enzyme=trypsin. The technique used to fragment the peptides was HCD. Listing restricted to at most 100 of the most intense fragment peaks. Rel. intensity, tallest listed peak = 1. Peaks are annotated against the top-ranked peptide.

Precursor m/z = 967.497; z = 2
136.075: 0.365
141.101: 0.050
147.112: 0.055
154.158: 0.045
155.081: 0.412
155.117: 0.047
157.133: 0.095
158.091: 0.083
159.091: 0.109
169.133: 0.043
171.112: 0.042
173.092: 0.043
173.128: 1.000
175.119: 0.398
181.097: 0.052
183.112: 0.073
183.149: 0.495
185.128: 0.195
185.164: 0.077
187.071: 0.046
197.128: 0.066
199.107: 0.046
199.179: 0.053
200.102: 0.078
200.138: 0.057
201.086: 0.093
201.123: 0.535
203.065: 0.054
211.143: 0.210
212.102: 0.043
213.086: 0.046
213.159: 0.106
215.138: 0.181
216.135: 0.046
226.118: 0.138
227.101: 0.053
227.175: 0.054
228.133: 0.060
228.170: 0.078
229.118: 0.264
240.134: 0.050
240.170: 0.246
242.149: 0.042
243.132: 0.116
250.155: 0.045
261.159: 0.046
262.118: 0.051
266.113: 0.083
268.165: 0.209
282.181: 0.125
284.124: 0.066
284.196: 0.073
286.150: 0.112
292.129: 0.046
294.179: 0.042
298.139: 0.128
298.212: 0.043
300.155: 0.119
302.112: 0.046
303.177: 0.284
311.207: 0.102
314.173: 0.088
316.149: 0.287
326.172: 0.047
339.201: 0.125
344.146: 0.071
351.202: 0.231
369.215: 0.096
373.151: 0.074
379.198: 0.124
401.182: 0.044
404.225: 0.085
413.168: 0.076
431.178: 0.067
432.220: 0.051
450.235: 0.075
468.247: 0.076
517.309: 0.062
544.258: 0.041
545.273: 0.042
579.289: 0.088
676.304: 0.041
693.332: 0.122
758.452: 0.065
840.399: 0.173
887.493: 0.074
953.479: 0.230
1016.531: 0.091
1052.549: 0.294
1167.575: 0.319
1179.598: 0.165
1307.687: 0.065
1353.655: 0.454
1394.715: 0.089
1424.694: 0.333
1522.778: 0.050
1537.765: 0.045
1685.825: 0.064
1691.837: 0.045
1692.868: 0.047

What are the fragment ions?
y1-NH3 (158.091) | immonium W (159.091) | y1 (175.119) | a2 (215.138) | b2 (243.132) | internal EGP-H2O (266.113) | internal GPI (268.165) | internal PIA (282.181) | internal EGP (284.124) | y2-NH3 (286.150) | b3 (300.155) | y2 (303.177) | internal GPIA (339.201) | internal AWD (373.151) | b4-H2O (379.198) | internal WDV (401.182) | y3 (432.220) | y4 (579.289) | y5-NH3 (676.304) | y5 (693.332) | y6 (840.399) | y7 (953.479) | y8 (1052.549) | y9 (1167.575) | y10 (1353.655) | y11 (1424.694) | y12 (1537.765) | y14 (1691.837)

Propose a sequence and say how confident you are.
LEGPIAWDVLFNFEQR (confidence 0.99)

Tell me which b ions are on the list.
b2 and b3.